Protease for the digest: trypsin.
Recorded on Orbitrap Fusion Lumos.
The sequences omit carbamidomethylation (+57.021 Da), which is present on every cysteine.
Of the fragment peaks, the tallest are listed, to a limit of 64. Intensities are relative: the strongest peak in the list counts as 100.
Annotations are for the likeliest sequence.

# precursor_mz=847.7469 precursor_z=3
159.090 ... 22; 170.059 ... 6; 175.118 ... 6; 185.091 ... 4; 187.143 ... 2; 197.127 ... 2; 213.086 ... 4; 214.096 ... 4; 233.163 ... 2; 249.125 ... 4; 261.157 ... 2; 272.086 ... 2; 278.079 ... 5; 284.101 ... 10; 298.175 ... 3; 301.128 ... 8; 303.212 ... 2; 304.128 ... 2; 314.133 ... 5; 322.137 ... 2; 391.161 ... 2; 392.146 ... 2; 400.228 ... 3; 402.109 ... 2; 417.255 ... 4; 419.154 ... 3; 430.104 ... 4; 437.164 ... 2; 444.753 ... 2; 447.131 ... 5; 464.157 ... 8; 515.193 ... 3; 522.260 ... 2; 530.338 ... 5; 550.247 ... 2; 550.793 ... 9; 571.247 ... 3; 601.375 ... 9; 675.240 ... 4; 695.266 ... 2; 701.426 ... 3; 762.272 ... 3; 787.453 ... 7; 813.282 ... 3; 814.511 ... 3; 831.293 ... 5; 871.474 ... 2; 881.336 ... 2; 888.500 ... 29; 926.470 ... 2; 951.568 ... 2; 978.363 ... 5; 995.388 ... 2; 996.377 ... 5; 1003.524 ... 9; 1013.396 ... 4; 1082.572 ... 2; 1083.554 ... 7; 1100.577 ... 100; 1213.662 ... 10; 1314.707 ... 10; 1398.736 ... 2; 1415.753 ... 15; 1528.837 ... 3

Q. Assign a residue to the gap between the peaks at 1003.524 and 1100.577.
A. The step is 97.053; proline (P) has residue mass 97.053 and matches it.

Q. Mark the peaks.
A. imm. W (159.09); y1 (175.12); int. PD-CO (185.09); int. PD (213.09); int. FI-CO (233.16); int. FI (261.16); int. NM[Dioxidation] (278.08); b2-NH3 (284.10); b2 (301.13); y2 (303.21); int. SSF-H2O (304.13); int. PDT (314.13); int. SSF (322.14); int. NM[Dioxidation]I (391.16); int. M[Dioxidation]ID (392.15); y3-NH3 (400.23); y3 (417.26); int. DSSF (437.16); y7²⁺ (444.75); b3-NH3 (447.13); b3 (464.16); y4 (530.34); y9²⁺ (550.79); int. PDTWA (571.25); y5 (601.38); b5-NH3 (675.24); b6-NH3 (762.27); y6 (787.45); y7-NH3 (871.47); y7 (888.50); b8-H2O (995.39); b8-NH3 (996.38); y8 (1003.52); b8 (1013.40); y9-H2O (1082.57); y9-NH3 (1083.55); y9 (1100.58); y10 (1213.66); y11 (1314.71); y12-NH3 (1398.74); y12 (1415.75); y13 (1528.84)

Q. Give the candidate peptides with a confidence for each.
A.
1) WNM[Dioxidation]IDSSFITTLPDTWAINKR | fairly confident

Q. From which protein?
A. Orn/DAP/Arg decarboxylase 2 (Fjoh_2811, A5FG36), residues 333 to 353.

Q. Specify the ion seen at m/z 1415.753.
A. m/z 1415.753 is identified as y12, representing the last 12 residues (TTLPDTWAINKR), charge 1+.

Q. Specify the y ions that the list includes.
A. y1, y2, y3, y4, y5, y6, y7, y8, y9, y10, y11, y12 and y13.

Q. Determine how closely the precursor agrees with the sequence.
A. A theoretical m/z of 847.7529 puts the error at -7.1 ppm.